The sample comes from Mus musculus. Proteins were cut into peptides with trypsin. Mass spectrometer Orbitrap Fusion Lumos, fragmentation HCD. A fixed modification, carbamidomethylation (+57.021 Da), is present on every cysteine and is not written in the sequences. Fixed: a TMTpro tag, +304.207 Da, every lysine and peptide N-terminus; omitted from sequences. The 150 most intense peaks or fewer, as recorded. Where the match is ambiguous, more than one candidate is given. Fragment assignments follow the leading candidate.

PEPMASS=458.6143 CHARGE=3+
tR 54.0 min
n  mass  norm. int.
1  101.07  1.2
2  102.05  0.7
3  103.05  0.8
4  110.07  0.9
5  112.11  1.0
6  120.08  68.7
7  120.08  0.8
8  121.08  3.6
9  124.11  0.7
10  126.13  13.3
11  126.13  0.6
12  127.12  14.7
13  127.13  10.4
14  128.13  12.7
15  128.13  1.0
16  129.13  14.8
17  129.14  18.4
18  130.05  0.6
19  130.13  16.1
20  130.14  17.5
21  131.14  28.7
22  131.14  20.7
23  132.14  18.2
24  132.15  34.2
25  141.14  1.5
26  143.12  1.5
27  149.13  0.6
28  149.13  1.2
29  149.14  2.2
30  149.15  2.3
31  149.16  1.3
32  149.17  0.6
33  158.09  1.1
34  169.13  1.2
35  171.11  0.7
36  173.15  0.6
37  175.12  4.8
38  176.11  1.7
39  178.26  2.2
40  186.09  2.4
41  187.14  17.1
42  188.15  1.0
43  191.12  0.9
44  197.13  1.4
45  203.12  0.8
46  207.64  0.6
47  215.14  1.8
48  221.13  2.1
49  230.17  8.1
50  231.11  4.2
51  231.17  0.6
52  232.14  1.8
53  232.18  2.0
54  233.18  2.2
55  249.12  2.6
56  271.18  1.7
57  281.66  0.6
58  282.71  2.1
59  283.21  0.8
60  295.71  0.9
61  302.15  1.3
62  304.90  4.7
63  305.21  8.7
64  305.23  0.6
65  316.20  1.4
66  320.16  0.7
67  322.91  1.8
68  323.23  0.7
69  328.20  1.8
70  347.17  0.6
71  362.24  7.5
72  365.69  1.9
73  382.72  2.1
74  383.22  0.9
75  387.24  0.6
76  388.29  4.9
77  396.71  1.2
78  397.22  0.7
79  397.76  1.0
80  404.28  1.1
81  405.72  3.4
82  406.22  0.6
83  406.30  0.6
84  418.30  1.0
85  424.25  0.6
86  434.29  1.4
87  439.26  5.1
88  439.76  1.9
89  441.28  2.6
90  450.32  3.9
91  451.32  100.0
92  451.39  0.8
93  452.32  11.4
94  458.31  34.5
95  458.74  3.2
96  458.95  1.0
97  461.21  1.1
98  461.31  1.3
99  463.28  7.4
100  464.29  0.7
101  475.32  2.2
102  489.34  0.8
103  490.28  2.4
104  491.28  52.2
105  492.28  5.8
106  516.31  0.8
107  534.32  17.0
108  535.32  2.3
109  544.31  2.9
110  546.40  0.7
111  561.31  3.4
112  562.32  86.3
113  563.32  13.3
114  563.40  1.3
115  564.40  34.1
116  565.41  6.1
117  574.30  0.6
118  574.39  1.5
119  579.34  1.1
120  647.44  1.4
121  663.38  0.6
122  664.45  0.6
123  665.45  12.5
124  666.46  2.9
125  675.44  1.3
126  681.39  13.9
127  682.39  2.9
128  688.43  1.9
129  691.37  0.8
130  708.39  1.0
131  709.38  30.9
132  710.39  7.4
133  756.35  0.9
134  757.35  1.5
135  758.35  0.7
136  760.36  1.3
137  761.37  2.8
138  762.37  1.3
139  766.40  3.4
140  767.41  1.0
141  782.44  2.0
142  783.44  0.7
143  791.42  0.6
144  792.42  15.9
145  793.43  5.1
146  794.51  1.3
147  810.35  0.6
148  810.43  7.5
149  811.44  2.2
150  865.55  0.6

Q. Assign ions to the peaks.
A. y1 = 451.32, y2 = 564.40, y2 2+ = 282.71, y3 = 665.45, b1 = 362.24, b2 = 491.28, b3 = 562.32, b4 = 709.38, b5 = 810.43, y1-NH3 = 434.29, y2-H2O = 546.40, y3-H2O = 647.44, y4-H2O = 794.51, y4-H2O 2+ = 397.76, y5-H2O = 865.55, b3-H2O = 544.31, b4-H2O = 691.37, b5-H2O = 792.42, a2 = 463.28, a3 = 534.32, a4 = 681.39, a5 = 782.44, int. TL-CO = 187.14, int. TL-H2O = 197.13, int. TL = 215.14, int. FT-CO = 221.13, int. FT-H2O = 231.11, int. FT = 249.12, int. AFT-H2O = 302.15, int. AFT = 320.16, immonium E = 102.05, immonium F = 120.08, tag ion = 305.21, reporter ion = 126.13, reporter ion = 126.13, reporter ion = 127.12, reporter ion = 127.13, reporter ion = 128.13, reporter ion = 128.13, reporter ion = 129.13, reporter ion = 129.14, reporter ion = 130.13, reporter ion = 130.14, reporter ion = 131.14, reporter ion = 131.14, reporter ion = 132.14, reporter ion = 132.15, immonium F isotope = 121.08, int. TL-CO isotope = 188.15, y2 2+ isotope = 283.21, y1 isotope = 452.32, a2 isotope = 464.29, b2 isotope = 492.28, a3 isotope = 535.32, b3 isotope = 563.32, y2 isotope = 565.41, y3 isotope = 666.46, a4 isotope = 682.39, b4 isotope = 710.39, a5 isotope = 783.44, b5-H2O isotope = 793.43, b5 isotope = 811.44

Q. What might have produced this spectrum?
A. GEAFTLK 0.99